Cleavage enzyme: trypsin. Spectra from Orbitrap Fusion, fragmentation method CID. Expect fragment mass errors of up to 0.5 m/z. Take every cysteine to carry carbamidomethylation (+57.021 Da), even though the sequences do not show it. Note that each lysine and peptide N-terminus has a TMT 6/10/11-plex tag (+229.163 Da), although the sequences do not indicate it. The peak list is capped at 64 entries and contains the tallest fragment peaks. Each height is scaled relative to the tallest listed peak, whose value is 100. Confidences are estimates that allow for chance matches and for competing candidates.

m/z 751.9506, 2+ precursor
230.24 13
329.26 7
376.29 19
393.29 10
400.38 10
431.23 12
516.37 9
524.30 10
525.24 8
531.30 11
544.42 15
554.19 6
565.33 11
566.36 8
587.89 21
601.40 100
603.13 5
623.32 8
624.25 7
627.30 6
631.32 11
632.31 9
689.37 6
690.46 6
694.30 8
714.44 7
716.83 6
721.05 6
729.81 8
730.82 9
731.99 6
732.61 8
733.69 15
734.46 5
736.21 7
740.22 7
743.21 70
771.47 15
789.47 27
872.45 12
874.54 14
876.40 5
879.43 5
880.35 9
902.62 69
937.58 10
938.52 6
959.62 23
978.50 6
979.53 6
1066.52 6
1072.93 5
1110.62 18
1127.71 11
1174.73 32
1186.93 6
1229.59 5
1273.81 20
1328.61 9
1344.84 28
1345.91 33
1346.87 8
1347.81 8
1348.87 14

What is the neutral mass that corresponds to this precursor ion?
Using (m/z − 1.00728) × 2, the mass is 1501.887 Da.

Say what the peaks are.
- 376.29: y1
- 431.23: b2
- 516.37: a3
- 544.42: b3
- 601.40: y3
- 631.32: b4
- 743.21: precursor-H2O++
- 771.47: y5 or b6-H2O
- 789.47: b6
- 872.45: y6
- 874.54: a7
- 902.62: b7
- 959.62: y7
- 1110.62: b9-NH3
- 1127.71: b9

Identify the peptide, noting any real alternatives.
1) SNLSTGLPQK 0.99

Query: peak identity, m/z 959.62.
m/z: 959.62 | Ion: y7 | Description: the last 7 residues (STGLPQK), charge 1+

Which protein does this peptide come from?
Nuclear pore complex protein (PAPYR_4394, A0ABQ8UPK1), residues 2387 to 2396.

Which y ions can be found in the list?
y1, y3, y6 and y7.

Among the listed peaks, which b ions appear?
b2, b3, b4, b6, b7 and b9.